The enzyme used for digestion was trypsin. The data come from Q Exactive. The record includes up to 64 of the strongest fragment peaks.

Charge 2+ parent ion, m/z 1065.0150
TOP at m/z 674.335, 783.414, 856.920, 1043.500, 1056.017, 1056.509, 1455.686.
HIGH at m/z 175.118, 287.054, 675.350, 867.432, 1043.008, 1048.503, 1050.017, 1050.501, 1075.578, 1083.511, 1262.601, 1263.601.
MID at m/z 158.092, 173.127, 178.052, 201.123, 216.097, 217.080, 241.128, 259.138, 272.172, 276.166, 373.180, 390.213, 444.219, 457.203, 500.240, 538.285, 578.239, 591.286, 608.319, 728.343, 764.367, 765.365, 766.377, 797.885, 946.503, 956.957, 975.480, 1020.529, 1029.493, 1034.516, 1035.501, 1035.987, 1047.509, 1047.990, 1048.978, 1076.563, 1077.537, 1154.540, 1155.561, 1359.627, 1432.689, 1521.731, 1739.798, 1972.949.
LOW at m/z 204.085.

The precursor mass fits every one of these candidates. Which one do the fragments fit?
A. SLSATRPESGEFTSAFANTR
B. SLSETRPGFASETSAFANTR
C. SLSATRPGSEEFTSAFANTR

Option B: SLSETRPGFASETSAFANTR.

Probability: 99%
Fragment annotation:
- 856.920: y16 2+
- 1056.509: p-NH3 2+
- 1455.686: y14
- 674.335: b6
- 1056.017: p-H2O 2+
- 867.432: y8
- 175.118: y1
- 1263.601: b12 isotope
- 1262.601: b12
- 1083.511: y10
- 1521.731: b15
- 373.180: y3-NH3
- 766.377: y7
- 276.166: y2
- 173.127: a2
- 1739.798: b17
- 1029.493: b10-NH3
- 797.885: y15-NH3 2+
- 217.080: int(SE)
- 1154.540: y11
- 201.123: b2
- 390.213: y3
- 728.343: y14 2+
- 591.286: y5-NH3
- 444.219: y4-NH3
- 975.480: b9
- 1432.689: b14-H2O
- 158.092: y1-NH3
- 259.138: y2-NH3
- 608.319: y5
- 216.097: int(NT)
- 500.240: b5-H2O